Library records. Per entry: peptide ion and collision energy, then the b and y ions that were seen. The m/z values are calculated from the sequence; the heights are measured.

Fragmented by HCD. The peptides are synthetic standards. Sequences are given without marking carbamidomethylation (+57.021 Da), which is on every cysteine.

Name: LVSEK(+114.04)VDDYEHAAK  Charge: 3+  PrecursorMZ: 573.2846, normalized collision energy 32
147.113 14 y1
213.160 37 b2
213.627 2 y4(2+)
218.150 16 y2
289.187 22 y3
300.192 2 b3
359.680 4 y6(2+)
417.193 2 y7(2+)
426.246 28 y4
474.707 2 y8(2+)
524.241 2 y9(2+)
555.289 17 y5
645.310 50 y10(2+)
671.372 3 b5
709.831 7 y11(2+)
718.352 25 y6
753.347 58 y12(2+)
786.370 2 b13(2+)
802.881 13 y13(2+)
833.379 26 y7
948.406 100 y8
1047.474 77 y9
1289.612 10 y10

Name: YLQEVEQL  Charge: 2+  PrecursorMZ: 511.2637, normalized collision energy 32
132.102 100 y1
260.160 18 y2
405.213 21 b3
633.324 51 b5
762.367 40 b6
890.425 19 b7

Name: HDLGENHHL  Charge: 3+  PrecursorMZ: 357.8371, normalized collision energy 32
132.102 23 y1
203.614 5 y3(2+)
253.093 100 b2
260.635 4 y4(2+)
269.161 52 y2
366.177 24 b3
406.220 10 y3
423.199 37 b4
520.263 5 y4
552.241 12 b5
666.284 11 b6
706.327 9 y6
803.343 11 b7

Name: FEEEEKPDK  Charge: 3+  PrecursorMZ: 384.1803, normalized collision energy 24
147.113 31 y1
180.100 4 y3(2+)
244.147 2 y4(2+)
262.140 12 y2
277.118 47 b2
308.669 16 y5(2+)
359.193 90 y3
373.190 8 y6(2+)
406.161 12 b3
437.711 53 y7(2+)
487.287 20 y4
502.233 100 y8(2+)
535.203 6 b4
616.330 20 y5
745.373 25 y6
874.415 2 y7

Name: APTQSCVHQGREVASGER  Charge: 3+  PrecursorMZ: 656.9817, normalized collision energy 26
169.097 18 b2
175.119 14 y1
270.145 14 b3
398.203 10 b4
480.746 12 y9(2+)
485.235 4 b5
544.776 16 y10(2+)
613.305 32 y11(2+)
662.839 12 y12(2+)
676.312 4 b12(2+)
742.855 22 y13(2+)
786.371 94 y14(2+)
850.400 60 y15(2+)
897.913 18 b17(2+)
900.924 100 y16(2+)
1009.452 4 b9

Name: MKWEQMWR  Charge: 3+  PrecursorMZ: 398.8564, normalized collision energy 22
175.119 7 y1
246.623 3 y3(2+)
260.143 3 b2
288.136 3 b4(2+)
310.652 2 y4(2+)
352.165 6 b5(2+)
361.198 44 y2
446.222 3 b3
468.213 4 y6(2+)
492.239 43 y3
532.261 100 y7(2+)
575.265 3 b4
620.297 8 y4
703.323 5 b5
749.340 5 y5
935.419 6 y6

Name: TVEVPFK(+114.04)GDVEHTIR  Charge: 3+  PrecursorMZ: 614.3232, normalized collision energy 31
175.119 3 y1
201.123 27 b2
288.203 1 y2
330.166 22 b3
389.251 4 y3
429.234 3 b4
463.738 1 y8(2+)
526.310 4 y4
584.807 9 y9(2+)
655.352 4 y5
658.330 7 b11(2+)
706.868 100 y11(2+)
754.421 4 y6
756.402 11 y12(2+)
820.923 6 y13(2+)
869.448 3 y7
870.457 1 y14(2+)
926.469 15 y8
1168.607 4 y9
1315.653 1 b11
1412.728 1 y11

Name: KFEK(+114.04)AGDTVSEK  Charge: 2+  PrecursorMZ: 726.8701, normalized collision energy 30
147.113 49 y1
276.155 26 y2
363.187 100 y3
405.213 19 b3
563.304 50 y5
647.351 26 b4
662.823 40 y11(2+)
678.330 14 y6
735.352 65 y7
806.389 78 y8
890.437 44 b7
991.484 19 b8
1048.527 47 y9
1090.553 36 b9
1177.570 69 y10
1306.627 24 b11
1324.638 38 y11

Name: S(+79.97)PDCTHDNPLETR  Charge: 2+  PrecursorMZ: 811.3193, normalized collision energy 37
175.119 39 y1
265.058 5 b2
276.167 76 y2
405.209 16 y3
491.241 28 y8(2+)
518.293 7 y4
541.765 8 y9(2+)
615.346 81 y5
621.780 28 y10(2+)
679.294 11 y11(2+)
727.820 18 y12(2+)
729.389 100 y6
844.416 80 y7
981.475 56 y8
1082.522 32 y9
1242.553 38 y10
1357.580 13 y11

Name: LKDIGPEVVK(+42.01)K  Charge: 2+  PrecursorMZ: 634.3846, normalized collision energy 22
147.113 18 y1
242.186 48 b2
317.218 15 y2
357.213 27 b3
416.287 10 y3
470.297 41 b4
515.355 3 y4
527.319 24 b5
561.332 10 b10(2+)
577.843 36 y10(2+)
741.451 37 y6
753.414 4 b7
798.472 88 y7
852.483 9 b8
911.556 36 y8
951.551 9 b9
1026.583 100 y9
1121.656 19 b10

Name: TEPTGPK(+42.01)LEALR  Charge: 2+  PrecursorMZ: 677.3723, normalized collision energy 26
231.098 6 b2
359.240 1 y3
434.766 2 y7(2+)
463.277 5 y8(2+)
488.283 1 y4
513.801 3 y9(2+)
562.327 100 y10(2+)
601.367 1 y5
868.525 5 y7
925.547 9 y8
1026.594 3 y9
1123.647 11 y10

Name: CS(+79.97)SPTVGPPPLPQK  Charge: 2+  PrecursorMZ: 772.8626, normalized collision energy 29
147.113 6 y1
275.171 2 y2
328.036 6 b2
372.224 48 y3
415.068 4 b3
485.308 5 y4
565.832 19 y11(2+)
582.361 5 y5
609.348 3 y12(2+)
776.466 42 y7
833.488 100 y8
932.556 15 y9
1033.604 5 y10
1130.657 32 y11
1173.501 2 b11
1217.689 4 y12

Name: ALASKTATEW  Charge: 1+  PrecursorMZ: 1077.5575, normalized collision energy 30
185.128 37 b2
256.166 43 b3
343.198 55 b4
471.293 42 b5
572.340 100 b6
643.377 69 b7
735.367 34 y6
744.425 45 b8
822.399 29 y7
873.468 62 b9
893.436 15 y8
1006.520 4 y9

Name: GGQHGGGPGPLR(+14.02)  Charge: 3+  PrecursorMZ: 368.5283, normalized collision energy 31
115.050 4 b2
189.135 34 y1
200.139 25 y3(2+)
277.176 19 y5(2+)
302.219 28 y2
324.646 7 b8(2+)
353.157 1 b9(2+)
380.168 7 b4
399.271 67 y3
431.238 2 y9(2+)
437.189 7 b5
456.293 100 y4
494.211 13 b6
551.232 65 b7
553.346 8 y5
667.389 2 y7
705.306 6 b9
724.410 6 y8